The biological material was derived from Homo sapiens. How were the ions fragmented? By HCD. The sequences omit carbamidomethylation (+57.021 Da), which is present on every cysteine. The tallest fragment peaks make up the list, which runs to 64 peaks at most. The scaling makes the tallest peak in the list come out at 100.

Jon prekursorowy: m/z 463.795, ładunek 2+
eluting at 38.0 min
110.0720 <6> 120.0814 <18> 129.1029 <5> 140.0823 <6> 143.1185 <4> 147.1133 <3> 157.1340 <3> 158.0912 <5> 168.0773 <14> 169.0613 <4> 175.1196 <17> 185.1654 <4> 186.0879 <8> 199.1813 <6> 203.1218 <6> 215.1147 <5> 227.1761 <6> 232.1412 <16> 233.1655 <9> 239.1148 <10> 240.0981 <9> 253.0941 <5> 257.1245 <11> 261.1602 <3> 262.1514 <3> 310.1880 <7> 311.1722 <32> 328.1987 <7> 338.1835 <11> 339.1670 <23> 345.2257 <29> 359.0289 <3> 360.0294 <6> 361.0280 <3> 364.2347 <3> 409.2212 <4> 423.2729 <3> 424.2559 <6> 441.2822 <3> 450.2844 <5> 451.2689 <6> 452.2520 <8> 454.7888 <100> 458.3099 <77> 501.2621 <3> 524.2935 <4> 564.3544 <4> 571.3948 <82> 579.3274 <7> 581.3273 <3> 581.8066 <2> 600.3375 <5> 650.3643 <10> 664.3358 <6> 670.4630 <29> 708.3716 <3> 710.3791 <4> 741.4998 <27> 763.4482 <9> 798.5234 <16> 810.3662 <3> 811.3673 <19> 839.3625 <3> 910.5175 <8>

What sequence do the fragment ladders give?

Precursor neutral mass is 925.575 Da (m/z 463.795, charge state 2+).

y ladder, starting at 19.018 for water plus a proton, read from the C-terminus:
y1 175.1196: +156.1018 = R
y2 232.1412: +57.0216 = G
y3 345.2257: +113.0845 = L/I
y4 458.3099: +113.0842 = L/I
y5 571.3948: +113.0849 = L/I
y6 670.4630: +99.0682 = V
y7 741.4998: +71.0368 = A
y8 798.5234: +57.0236 = G
The last y ion falls 128.06 short of MH+, which corresponds to Q

b ions, from the N-terminus, starting at a proton (1.007):
b2 186.0879: +185.0806 = a gap that may be A + N, or G + Q (this step gives no order)
b3 257.1245: +71.0366 = A

The peptide QGAVILLGR is the match, with a theoretical mass of 925.571 Da. These steps cannot tell L from I.

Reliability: secure
Interpreted peaks:
m/z 175.1196: y1
m/z 232.1412: y2
m/z 345.2257: y3
m/z 458.3099: y4
m/z 571.3948: y5
m/z 670.4630: y6
m/z 741.4998: y7
m/z 798.5234: y8
m/z 186.0879: b2
m/z 257.1245: b3
m/z 215.1147: y2-NH3
m/z 328.1987: y3-NH3
m/z 441.2822: y4-NH3
m/z 168.0773: b2-H2O
m/z 169.0613: b2-NH3
m/z 239.1148: b3-H2O
m/z 240.0981: b3-NH3
m/z 338.1835: b4-H2O
m/z 339.1670: b4-NH3
m/z 451.2689: b5-H2O
m/z 452.2520: b5-NH3
m/z 564.3544: b6-H2O
m/z 158.0912: a2
m/z 454.7888: precursor-H2O++
m/z 199.1813: IL-CO internal
m/z 227.1761: IL internal